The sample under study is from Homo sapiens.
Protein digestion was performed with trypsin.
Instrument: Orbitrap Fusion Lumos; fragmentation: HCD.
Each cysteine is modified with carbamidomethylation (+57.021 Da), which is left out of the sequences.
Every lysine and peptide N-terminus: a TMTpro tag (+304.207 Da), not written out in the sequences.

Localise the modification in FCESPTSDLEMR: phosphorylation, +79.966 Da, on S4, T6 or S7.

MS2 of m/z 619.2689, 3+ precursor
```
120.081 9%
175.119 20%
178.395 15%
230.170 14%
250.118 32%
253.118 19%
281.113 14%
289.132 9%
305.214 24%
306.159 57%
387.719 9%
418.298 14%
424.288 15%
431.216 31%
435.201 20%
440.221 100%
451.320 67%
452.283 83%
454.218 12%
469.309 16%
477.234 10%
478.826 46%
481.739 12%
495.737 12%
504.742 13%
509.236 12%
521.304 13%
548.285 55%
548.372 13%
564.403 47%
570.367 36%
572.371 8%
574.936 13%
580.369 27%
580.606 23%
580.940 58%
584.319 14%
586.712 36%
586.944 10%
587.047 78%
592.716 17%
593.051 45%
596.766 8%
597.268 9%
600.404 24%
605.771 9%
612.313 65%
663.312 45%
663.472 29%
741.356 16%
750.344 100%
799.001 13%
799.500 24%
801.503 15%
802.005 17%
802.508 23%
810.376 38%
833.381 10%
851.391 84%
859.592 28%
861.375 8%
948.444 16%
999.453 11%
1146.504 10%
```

The site is S4, and the peptide is written FCES(+79.97)PTSDLEMR. Putting the modification on S4 matches y7+ at 851.391 and y8+ at 948.444; putting it on T6 does not. The signal assigned to y6+ at 750.344, y7+ at 851.391 and y8+ at 948.444 is compatible with S4 and not with S7.

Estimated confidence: high, 99%
Peak assignments:
120.081,immonium F
175.119,y1+
289.132,y2-NH3+
305.214,whole tag
306.159,y2+
424.288,a1+
435.201,y3+
452.283,b1+
509.236,y9-H3PO4++
548.285,y4+
584.319,a2+
612.313,b2+
663.312,y5+
741.356,b3+
750.344,y6+
810.376,b4-H3PO4+
833.381,y7-H2O+
851.391,y7+
948.444,y8+
1146.504,y10-H3PO4+